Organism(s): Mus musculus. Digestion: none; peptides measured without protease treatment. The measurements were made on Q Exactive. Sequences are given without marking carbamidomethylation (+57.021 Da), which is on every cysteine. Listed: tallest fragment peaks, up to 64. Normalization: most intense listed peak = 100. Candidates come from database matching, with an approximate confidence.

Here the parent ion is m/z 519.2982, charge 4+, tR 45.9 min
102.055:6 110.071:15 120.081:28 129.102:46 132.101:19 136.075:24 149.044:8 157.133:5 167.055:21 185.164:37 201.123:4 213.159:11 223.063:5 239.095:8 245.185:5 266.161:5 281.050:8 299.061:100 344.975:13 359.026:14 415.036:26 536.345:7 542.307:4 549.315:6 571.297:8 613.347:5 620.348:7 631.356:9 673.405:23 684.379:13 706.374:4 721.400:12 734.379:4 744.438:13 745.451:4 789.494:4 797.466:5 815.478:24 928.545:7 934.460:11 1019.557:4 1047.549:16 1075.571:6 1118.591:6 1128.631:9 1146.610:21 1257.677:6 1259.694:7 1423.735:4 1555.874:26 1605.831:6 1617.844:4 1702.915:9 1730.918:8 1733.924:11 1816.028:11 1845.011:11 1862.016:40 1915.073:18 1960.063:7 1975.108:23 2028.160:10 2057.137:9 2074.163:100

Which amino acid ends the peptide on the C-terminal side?
L/I = leucine or isoleucine.

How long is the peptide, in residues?
Length: 18 residues.

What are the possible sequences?
VLKKSNFEEALAAHKYLL
Confidence: 0.99

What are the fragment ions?
imm. E (102.055), imm. H (110.071), imm. F (120.081), y_1 (132.101), imm. Y (136.075), a_2 (185.164), b_2 (213.159), y_2 (245.185), y_4 (536.345), HKYL internal (542.307), y_11-H2O++ (620.348), y_5 (673.405), y_6 (744.438), y_7 (815.478), y_8 (928.545), b_9 (1075.571), y_10 (1128.631), b_10 (1146.610), y_11 (1257.677), b_11 (1259.694), y_14 (1605.831), y_15 (1733.924), y_16-NH3 (1845.011), y_16 (1862.016), y_17 (1975.108), parent (2074.163)

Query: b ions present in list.
b2, b9, b10 and b11.

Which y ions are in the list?
y1, y2, y4, y5, y6, y7, y8, y10, y11, y14, y15, y16 and y17.

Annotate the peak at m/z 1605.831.
Peak at m/z 1605.831, assigned y_14: the last 14 residues (SNFEEALAAHKYLL), charge 1+.

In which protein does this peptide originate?
Protein disulfide-isomerase (P4hb, P09103), residues 30 to 47.